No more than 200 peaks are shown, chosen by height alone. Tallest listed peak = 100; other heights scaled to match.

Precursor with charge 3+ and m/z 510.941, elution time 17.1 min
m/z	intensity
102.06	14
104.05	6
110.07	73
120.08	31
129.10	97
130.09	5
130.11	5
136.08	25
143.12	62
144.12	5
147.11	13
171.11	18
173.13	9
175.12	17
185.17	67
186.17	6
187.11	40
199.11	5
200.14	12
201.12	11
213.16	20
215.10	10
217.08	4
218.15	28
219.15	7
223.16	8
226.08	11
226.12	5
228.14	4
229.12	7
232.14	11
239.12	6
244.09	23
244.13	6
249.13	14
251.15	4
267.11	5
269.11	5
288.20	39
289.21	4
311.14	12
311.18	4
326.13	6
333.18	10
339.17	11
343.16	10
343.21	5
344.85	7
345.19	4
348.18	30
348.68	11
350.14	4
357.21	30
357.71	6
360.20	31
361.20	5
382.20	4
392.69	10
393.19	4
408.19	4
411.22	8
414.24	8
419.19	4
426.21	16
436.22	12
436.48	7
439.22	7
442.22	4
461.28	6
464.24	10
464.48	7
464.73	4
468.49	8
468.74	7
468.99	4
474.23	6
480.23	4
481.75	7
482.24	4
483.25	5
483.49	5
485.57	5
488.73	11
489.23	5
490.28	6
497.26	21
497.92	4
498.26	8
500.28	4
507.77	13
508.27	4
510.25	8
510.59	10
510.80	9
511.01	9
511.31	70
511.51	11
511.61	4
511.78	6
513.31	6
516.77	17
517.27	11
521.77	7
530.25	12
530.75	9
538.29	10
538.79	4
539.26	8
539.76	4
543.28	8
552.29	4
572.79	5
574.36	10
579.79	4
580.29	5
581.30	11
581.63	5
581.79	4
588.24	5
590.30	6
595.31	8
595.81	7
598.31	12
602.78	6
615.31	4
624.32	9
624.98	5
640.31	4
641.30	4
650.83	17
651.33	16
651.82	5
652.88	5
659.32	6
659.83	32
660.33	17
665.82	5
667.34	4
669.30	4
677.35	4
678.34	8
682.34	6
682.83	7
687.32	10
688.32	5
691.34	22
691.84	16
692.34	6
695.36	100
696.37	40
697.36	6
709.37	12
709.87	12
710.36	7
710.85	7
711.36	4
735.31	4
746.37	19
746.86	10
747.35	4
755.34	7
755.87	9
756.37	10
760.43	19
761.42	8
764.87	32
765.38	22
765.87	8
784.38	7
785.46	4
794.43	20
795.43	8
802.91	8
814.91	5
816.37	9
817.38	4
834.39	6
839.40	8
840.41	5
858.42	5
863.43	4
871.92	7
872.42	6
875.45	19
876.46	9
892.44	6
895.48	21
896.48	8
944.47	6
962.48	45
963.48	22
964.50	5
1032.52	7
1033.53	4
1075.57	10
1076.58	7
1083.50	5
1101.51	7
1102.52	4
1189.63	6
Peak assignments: 147.11 = y1, 218.15 = y2, 333.18 = y3, 461.28 = y4, 574.36 = y5, 760.43 = y7, 875.45 = y8, 962.48 = y9, 481.75 = y9^2+, 1075.57 = y10, 538.29 = y10^2+, 1189.63 = y11, 595.31 = y11^2+, 659.83 = y12^2+, 709.37 = y13^2+, 213.16 = b2, 129.10 = y1-H2O, 130.09 = y1-NH3, 200.14 = y2-H2O, 201.12 = y2-NH3, 858.42 = y8-NH3, 944.47 = y9-H2O, 650.83 = y12-H2O^2+, 439.22 = b4-NH3, 185.17 = a2, 343.16 = int VEN, 102.06 = imm E, 130.11 = y1-H2O isotope, 186.17 = a2 isotope, 219.15 = y2 isotope, 538.79 = y10^2+ isotope, 595.81 = y11^2+ isotope, 651.33 = y12-H2O^2+ isotope, 651.82 = y12-H2O^2+ 2nd isotope, 660.33 = y12^2+ isotope, 709.87 = y13^2+ isotope, 761.42 = y7 isotope, 963.48 = y9 isotope, 1076.58 = y10 isotope
ID: IVENLSDGELKDAK, secure, 99%
Molecular formula: C65H111N17O25
Matched intensity: 27%
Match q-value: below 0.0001
Order not fixed by the main ion series: G8-E9
Likely interfering peptide: AVKDVFGYEHTVPTHQGR, charge 4, m/z 511.02; its peaks: 171.11 = b2, 175.12 = y1, 232.14 = y2, 360.20 = y3, 414.24 = b4, 497.26 = y4, 513.31 = b5, 598.31 = y5, 695.36 = y6, 794.43 = y7, 895.48 = y8

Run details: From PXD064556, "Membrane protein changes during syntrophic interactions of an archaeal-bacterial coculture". Species in the dataset: Nitratidesulfovibrio vulgaris str. Hildenborough and Methanococcus maripaludis S2. Recorded for this sample: material: whole cells; medium: CCMA medium, anaerobic, 37 °C; time: stationary phase. The proteins had been digested by trypsin. The fragmentation method was HCD, and the measurements were made on Orbitrap Exploris 480.